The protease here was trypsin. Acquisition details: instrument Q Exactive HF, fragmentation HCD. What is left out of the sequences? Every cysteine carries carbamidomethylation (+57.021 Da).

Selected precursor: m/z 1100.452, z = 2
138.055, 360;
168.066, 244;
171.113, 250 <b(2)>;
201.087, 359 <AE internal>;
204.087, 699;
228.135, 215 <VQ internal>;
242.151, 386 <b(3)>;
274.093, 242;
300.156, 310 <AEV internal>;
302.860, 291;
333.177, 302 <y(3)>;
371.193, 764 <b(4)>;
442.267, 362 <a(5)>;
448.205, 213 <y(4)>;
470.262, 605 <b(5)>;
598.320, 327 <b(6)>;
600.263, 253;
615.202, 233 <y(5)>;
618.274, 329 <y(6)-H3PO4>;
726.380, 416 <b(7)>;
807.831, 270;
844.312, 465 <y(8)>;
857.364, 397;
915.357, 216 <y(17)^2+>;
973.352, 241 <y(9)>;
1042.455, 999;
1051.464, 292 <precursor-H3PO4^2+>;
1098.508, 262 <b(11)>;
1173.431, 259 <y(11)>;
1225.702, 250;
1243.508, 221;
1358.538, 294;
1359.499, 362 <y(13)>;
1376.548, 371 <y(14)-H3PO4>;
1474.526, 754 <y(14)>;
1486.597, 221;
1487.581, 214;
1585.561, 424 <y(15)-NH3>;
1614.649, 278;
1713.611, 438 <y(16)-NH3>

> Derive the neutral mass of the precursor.
From (m/z − 1.00728) × 2 we get 2198.889 Da.

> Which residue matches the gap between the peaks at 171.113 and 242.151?
Spacing 71.038 -> alanine (A), residue mass 71.037.

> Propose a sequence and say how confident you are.
GLAEVQQDGEAEEGATS(+79.97)DGEK, probable

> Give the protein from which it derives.
A-kinase anchor protein 12 (AKAP12, Q02952), residues 582 to 602.

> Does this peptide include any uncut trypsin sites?
Zero.

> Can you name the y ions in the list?
y3, y4, y5, y8, y9, y11, y13, y14 and y17.

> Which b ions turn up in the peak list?
b2, b3, b4, b5, b6, b7 and b11.